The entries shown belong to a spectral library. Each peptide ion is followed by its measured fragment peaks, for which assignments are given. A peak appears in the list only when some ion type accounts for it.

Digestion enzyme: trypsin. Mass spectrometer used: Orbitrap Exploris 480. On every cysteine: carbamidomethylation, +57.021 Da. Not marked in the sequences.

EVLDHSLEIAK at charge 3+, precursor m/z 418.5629
(110.071 m/z, 24) H immonium
(129.102 m/z, 33) y(1)-H2O
(130.086 m/z, 22) y(1)-NH3
(147.113 m/z, 40) y(1)
(200.139 m/z, 6) y(2)-H2O
(201.123 m/z, 40) a(2)
(211.108 m/z, 10) b(2)-H2O
(218.150 m/z, 35) y(2)
(225.098 m/z, 10) internal-HS
(229.118 m/z, 6) b(2)
(243.134 m/z, 4) internal-LE
(253.093 m/z, 31) internal-DH
(322.115 m/z, 4) internal-DHS-H2O
(330.166 m/z, 11) internal-SLE
(331.234 m/z, 19) y(3)
(340.125 m/z, 7) internal-DHS
(366.177 m/z, 14) internal-LDH
(442.267 m/z, 6) y(4)-H2O
(453.208 m/z, 12) internal-LDHS
(460.276 m/z, 16) y(4)
(467.223 m/z, 7) internal-HSLE
(573.360 m/z, 13) y(5)
(576.277 m/z, 5) b(5)-H2O
(642.380 m/z, 6) y(6)-H2O
(660.392 m/z, 66) y(6)
(663.307 m/z, 14) b(6)-H2O
(779.440 m/z, 27) y(7)-H2O
(797.451 m/z, 100) y(7)
(894.467 m/z, 37) y(8)-H2O
(912.475 m/z, 95) y(8)
(1007.550 m/z, 32) y(9)-H2O
(1025.561 m/z, 77) y(9)
ID confidence: 99%

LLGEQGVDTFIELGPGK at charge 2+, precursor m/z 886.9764
(120.081 m/z, 7) F immonium
(129.102 m/z, 7) y(1)-H2O
(147.113 m/z, 5) y(1)
(159.076 m/z, 5) internal-GE-CO
(171.113 m/z, 4) internal-LG
(187.071 m/z, 14) internal-GE
(199.181 m/z, 45) a(2)
(204.134 m/z, 3) y(2)
(227.176 m/z, 25) b(2)
(243.134 m/z, 3) internal-IE
(258.109 m/z, 3) internal-EQ
(284.197 m/z, 17) b(3)
(297.120 m/z, 4) internal-GEQ-H2O
(300.155 m/z, 8) internal-LGE
(301.187 m/z, 28) y(3)
(315.130 m/z, 13) internal-GEQ
(358.209 m/z, 59) y(4)
(372.151 m/z, 5) internal-GEQG
(385.245 m/z, 8) a(4)
(413.242 m/z, 7) b(4)
(428.214 m/z, 10) internal-LGEQ
(471.293 m/z, 34) y(5)
(541.297 m/z, 4) b(5)
(582.326 m/z, 9) y(6)-H2O
(600.335 m/z, 37) y(6)
(713.419 m/z, 24) y(7)
(860.488 m/z, 22) y(8)
(961.536 m/z, 30) y(9)
(1042.523 m/z, 4) b(10)-H2O
(1058.562 m/z, 4) y(10)-H2O
(1060.534 m/z, 4) b(10)
(1076.563 m/z, 83) y(10)
(1175.631 m/z, 24) y(11)
(1214.642 m/z, 6) y(12)-H2O
(1232.652 m/z, 100) y(12)
(1342.710 m/z, 20) y(13)-H2O
(1343.687 m/z, 31) y(13)-NH3
(1360.708 m/z, 21) y(13)
(1489.752 m/z, 4) y(14)
(1529.753 m/z, 5) y(15)-NH3
(1546.773 m/z, 38) y(15)
ID confidence: 99%

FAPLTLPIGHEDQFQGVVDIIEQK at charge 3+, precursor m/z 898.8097
(120.081 m/z, 19) F immonium
(129.102 m/z, 3) y(1)-H2O
(147.113 m/z, 3) y(1)
(183.149 m/z, 25) internal-PL-CO
(191.118 m/z, 11) a(2)
(211.144 m/z, 16) internal-PL
(219.113 m/z, 7) b(2)
(257.161 m/z, 4) y(2)-H2O
(258.146 m/z, 7) y(2)-NH3
(275.172 m/z, 8) y(2)
(294.181 m/z, 14) internal-PLT-H2O
(312.192 m/z, 20) internal-PLT
(316.165 m/z, 5) b(3)
(386.204 m/z, 10) y(3)-H2O
(404.214 m/z, 10) y(3)
(425.276 m/z, 7) internal-PLTL
(512.287 m/z, 3) b(5)-H2O
(517.298 m/z, 14) y(4)
(534.267 m/z, 4) internal-PIGHE
(625.371 m/z, 3) b(6)-H2O
(630.382 m/z, 11) y(5)
(649.294 m/z, 7) internal-PIGHED
(745.410 m/z, 17) y(6)
(844.477 m/z, 22) y(7)
(943.548 m/z, 5) y(8)
(1000.567 m/z, 32) y(9)
(1026.523 m/z, 4) y(18)++
(1111.608 m/z, 8) y(10)-NH3
(1125.079 m/z, 3) y(20)-NH3++
(1128.625 m/z, 10) y(10)
(1201.618 m/z, 12) b(22)-H2O++
(1275.698 m/z, 8) y(11)
(1403.761 m/z, 4) y(12)
(1518.779 m/z, 7) y(13)
(1784.882 m/z, 8) y(15)
(1841.912 m/z, 16) y(16)
(1954.982 m/z, 4) y(17)
(2035.018 m/z, 17) y(18)-NH3
(2052.037 m/z, 100) y(18)
(2165.123 m/z, 23) y(19)
(2266.170 m/z, 30) y(20)
(2379.259 m/z, 12) y(21)
(2458.284 m/z, 5) y(22)-H2O
(2476.306 m/z, 18) y(22)
ID confidence: 99%